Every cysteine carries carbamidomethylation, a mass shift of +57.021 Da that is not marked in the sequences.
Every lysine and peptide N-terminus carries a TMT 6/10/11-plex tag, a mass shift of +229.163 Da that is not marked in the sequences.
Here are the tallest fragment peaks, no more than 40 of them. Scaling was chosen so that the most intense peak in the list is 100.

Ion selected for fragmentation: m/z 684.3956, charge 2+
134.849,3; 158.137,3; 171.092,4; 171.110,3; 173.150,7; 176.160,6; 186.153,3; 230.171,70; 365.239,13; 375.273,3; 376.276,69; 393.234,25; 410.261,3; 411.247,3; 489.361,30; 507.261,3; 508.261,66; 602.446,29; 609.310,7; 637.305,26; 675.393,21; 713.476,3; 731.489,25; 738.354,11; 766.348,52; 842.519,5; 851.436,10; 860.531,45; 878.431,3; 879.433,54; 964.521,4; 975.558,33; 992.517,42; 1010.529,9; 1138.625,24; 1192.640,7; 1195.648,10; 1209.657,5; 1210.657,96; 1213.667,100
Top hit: YDEELIK - secure
PTMs: only the fixed ones | Formula: C57[13C]8H104N10[15N]2O19 | Calculated monoisotopic mass: 1366.7750 Da | Error: +1.2 ppm | Bond coverage: 6 of 6 | Species: Chlamydomonas reinhardtii
Labelled peaks:
134.849,3 "n/a"; 158.137,3 "n/a"; 171.092,4 "n/a"; 171.110,3 "n/a"; 173.150,7 "n/a"; 176.160,6 "n/a"; 186.153,3 "n/a"; 230.171,70 "intact tag"; 365.239,13 "a1"; 375.273,3 "n/a"; 376.276,69 "y1"; 393.234,25 "b1"; 410.261,3 "n/a"; 411.247,3 "n/a"; 489.361,30 "y2"; 507.261,3 "n/a"; 508.261,66 "b2"; 602.446,29 "y3"; 609.310,7 "a3"; 637.305,26 "b3"; 675.393,21 "prec-H2O^2+"; 713.476,3 "y4-H2O"; 731.489,25 "y4"; 738.354,11 "a4"; 766.348,52 "b4"; 842.519,5 "y5-H2O"; 851.436,10 "a5"; 860.531,45 "y5"; 878.431,3 "n/a"; 879.433,54 "b5"; 964.521,4 "a6"; 975.558,33 "y6"; 992.517,42 "b6"; 1010.529,9 "n/a"; 1138.625,24 "n/a"; 1192.640,7 "n/a"; 1195.648,10 "n/a"; 1209.657,5 "n/a"; 1210.657,96 "n/a"; 1213.667,100 "n/a"

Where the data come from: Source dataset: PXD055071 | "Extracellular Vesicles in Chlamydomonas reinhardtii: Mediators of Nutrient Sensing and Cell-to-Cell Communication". The sample originates from Chlamydomonas reinhardtii. Experimental condition: material: extracellular vesicles from culture medium. The enzyme used for digestion was trypsin. Spectra from Orbitrap Fusion, fragmentation method HCD.